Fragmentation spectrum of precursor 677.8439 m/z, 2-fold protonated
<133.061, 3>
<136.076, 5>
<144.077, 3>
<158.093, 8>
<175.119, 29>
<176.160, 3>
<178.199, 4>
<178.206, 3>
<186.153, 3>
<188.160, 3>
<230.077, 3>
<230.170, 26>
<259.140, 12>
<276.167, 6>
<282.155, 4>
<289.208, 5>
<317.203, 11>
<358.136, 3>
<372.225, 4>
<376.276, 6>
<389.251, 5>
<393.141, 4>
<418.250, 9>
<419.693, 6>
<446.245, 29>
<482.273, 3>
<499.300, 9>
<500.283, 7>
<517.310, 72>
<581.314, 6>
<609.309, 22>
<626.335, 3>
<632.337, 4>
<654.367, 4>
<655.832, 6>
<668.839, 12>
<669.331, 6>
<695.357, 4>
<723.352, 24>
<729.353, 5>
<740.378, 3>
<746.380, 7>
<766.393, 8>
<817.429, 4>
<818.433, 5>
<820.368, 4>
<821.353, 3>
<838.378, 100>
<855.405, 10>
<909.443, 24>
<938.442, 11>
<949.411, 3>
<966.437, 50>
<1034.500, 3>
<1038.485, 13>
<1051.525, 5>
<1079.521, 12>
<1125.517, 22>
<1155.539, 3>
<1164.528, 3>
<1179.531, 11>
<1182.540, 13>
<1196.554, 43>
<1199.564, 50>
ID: [TMT6plex]-SEYNDQLTR 99%
Modifications: a TMT 6/10/11-plex tag on the N-terminus | Chemical formula: C54[13C]4H92N15[15N]O21 | Theoretical neutral mass: 1353.6727 Da | Mass error: +0.4 ppm | Bonds covered: 8 of 8 | Source protein: Carnitine O-palmitoyltransferase 2, mitochondrial (Cpt2, P52825) | Protein positions: 143-151 | Organism: Mus musculus | Residues whose order the peaks leave open: none
Fragment ions:
m/z 136.076: immonium Y
m/z 158.093: y1-17
m/z 175.119: y1
m/z 230.077: int. ND
m/z 230.170: cleaved tag
m/z 259.140: y2-17
m/z 276.167: y2
m/z 289.208: a1
m/z 317.203: b1
m/z 358.136: int. NDQ
m/z 372.225: y3-17
m/z 389.251: y3
m/z 393.141: int. YND
m/z 418.250: a2
m/z 446.245: b2
m/z 499.300: y4-18
m/z 500.283: y4-17
m/z 517.310: y4
m/z 581.314: a3
m/z 609.309: b3
m/z 632.337: y5
m/z 668.839: precursor-18^2+
m/z 669.331: precursor-17^2+
m/z 695.357: a4
m/z 723.352: b4
m/z 729.353: y6-17
m/z 746.380: y6
m/z 820.368: b5-18
m/z 821.353: b5-17
m/z 838.378: b5
m/z 909.443: y7
m/z 938.442: a6
m/z 949.411: b6-17
m/z 966.437: b6
m/z 1038.485: y8
m/z 1051.525: a7
m/z 1079.521: b7

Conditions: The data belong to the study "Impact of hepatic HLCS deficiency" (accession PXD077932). The sample analysed here came from Mus musculus. Digestion was done with trypsin. Precursors were fragmented using HCD; instrument: Orbitrap Fusion Lumos.